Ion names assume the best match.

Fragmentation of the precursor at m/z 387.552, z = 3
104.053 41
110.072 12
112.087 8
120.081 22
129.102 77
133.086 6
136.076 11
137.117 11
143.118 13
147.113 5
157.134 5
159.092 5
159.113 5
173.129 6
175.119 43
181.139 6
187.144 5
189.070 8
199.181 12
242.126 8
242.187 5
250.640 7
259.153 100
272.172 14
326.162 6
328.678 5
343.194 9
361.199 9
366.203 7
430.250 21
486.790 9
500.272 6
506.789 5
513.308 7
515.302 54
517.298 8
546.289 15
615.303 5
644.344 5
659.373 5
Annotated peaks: y1 +R 175.119, y3 +WR 517.298, y3^2+ 259.153, y5^2+ +VD 366.203, y7^2+ +LK 486.790, y8^2+ +G 515.302, b2 +MG 189.070, b4 +LK 430.250, b6 +VD 644.344, y3-NH3 500.272, y3-NH3^2+ 250.640, y4-NH3 615.303, y8-NH3^2+ 506.789, internal LK 242.187, imm. M 104.053, imm. R-NH3 112.087, imm. W 159.092
Peptide: MGLKVDWRR
How sure: 98%
Formula: C51H85N17O12S
Monoisotopic mass: 1159.6284 Da
Source protein: Leucine--tRNA ligase, cytoplasmic (LARS1, Q9P2J5)
Species: Homo sapiens
Order not fixed by the main ion series: L3-K4, V5-D6, W7-R8

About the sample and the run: The sample was sourced from Homo sapiens. Sample conditions: material: cell lysate; method: SILAC, Q Exactive; silac pair: MCF-10A vs MCF-7. Proteolysis: trypsin. How were the ions fragmented? By HCD.